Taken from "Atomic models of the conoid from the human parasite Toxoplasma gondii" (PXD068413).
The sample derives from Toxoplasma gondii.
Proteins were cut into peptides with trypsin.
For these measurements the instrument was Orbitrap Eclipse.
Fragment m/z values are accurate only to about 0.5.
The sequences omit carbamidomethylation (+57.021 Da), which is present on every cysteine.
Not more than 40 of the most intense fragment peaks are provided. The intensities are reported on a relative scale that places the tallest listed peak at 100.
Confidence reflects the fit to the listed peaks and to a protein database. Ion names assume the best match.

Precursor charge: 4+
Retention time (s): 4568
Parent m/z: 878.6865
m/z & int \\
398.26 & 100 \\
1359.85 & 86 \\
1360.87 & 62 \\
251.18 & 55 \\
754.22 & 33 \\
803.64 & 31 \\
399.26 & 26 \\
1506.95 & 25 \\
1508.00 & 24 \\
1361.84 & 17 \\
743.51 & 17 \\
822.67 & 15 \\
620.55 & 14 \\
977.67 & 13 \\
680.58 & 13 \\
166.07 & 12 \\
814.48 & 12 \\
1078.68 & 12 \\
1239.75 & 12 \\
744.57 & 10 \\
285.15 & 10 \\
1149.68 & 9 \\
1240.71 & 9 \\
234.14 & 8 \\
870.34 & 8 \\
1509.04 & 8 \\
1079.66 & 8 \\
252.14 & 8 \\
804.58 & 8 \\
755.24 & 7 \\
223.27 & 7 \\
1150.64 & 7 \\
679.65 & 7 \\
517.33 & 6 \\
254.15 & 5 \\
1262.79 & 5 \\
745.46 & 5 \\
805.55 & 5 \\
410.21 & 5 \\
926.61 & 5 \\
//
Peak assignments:
1239.75	y11
620.55	y11(2+)
803.64	y15(2+)
517.33	b5
398.26	y3-H2O
285.15	b3-H2O or y2-H2O
399.26	y3-H2O M+1
1240.71	y11 M+1
Putative peptide: NSTVDPGASSSSGVSGVAQAFPGVLPGSVM(ox)HQALQR [60%]; else another sequence or form [40%]